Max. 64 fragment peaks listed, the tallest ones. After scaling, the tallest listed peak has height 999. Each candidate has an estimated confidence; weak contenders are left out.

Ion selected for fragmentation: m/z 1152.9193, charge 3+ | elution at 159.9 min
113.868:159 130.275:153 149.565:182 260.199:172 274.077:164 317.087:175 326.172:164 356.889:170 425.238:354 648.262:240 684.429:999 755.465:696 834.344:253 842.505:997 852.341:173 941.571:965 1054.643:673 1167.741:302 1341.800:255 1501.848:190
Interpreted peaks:
y(2): 260.199
int(PLD): 326.172
int(PLDV): 425.238
b(6)-H2O: 648.262
y(6): 684.429
y(7): 755.465
b(7)-H2O: 834.344
y(8): 842.505
b(7): 852.341
y(9): 941.571
y(10): 1054.643
y(11): 1167.741
y(13): 1341.800
y(14): 1501.848
Proposed peptide: DYSQATWSQNFISSIVGAC[Carbamidomethyl]SSLIVSAPLDVIK (90%)
Mods: carbamidomethylation on C19
Calculated mass: 3455.7283 Da
Mass error: +2.3 ppm
Bond coverage: 10 of 31
Measured neutral mass: 3455.736 Da
Order not shown by the fragments: D1-W7, S8-A18, P27-V30, I31-K32

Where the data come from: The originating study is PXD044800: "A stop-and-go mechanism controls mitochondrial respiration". Species: Saccharomyces cerevisiae. Sample conditions: material: mitochondria. The proteins were cleaved with trypsin. Spectrometer: Orbitrap Exploris 480.